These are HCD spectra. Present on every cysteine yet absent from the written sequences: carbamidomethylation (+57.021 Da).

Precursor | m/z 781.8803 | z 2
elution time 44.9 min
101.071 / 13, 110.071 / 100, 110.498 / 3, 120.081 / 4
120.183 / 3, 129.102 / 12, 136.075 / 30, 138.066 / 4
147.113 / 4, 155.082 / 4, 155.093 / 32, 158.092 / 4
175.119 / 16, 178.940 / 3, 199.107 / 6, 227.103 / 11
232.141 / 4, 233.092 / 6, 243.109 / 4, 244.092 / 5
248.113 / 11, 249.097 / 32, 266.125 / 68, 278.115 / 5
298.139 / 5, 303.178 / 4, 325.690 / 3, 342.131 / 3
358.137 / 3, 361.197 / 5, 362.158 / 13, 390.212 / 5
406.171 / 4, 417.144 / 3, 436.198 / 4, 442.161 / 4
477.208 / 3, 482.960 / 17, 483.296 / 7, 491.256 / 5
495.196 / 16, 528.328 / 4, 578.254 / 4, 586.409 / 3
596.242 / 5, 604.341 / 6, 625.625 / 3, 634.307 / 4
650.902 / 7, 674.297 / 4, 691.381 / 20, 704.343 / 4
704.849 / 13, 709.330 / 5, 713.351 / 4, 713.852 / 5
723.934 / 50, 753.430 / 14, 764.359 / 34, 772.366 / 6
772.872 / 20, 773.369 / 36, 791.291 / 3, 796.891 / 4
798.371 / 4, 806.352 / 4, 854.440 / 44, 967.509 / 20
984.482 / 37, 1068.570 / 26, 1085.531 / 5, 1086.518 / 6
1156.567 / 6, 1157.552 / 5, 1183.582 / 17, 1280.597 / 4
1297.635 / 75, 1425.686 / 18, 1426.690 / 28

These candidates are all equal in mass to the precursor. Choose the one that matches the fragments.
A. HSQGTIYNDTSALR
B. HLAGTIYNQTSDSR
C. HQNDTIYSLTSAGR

It's C: HQNDTIYSLTSAGR. The counts of b and y ions that match are 3 for A, 3 for B and 18 for C.

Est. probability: 99%
Interpreted peaks: immonium Q at 101.071, immonium H at 110.071, immonium Y at 136.075, y1-NH3 at 158.092, y1 at 175.119, y2 at 232.141, QN internal at 243.109, b2-H2O at 248.113, b2-NH3 at 249.097, b2 at 266.125, y3 at 303.178, QND internal at 358.137, b3-H2O at 362.158, y4 at 390.212, y5 at 491.256, b4 at 495.196, b5 at 596.242, y6 at 604.341, y7 at 691.381, y13-H2O²⁺ at 704.343, b6 at 709.330, y13²⁺ at 713.351, y13²⁺ iso1 at 713.852, p-H2O²⁺ at 772.872, p-NH3²⁺ at 773.369, y8 at 854.440, y9 at 967.509, y10 at 1068.570, y11 at 1183.582, y12-NH3 at 1280.597, y12 at 1297.635, y13 at 1425.686, y13 iso1 at 1426.690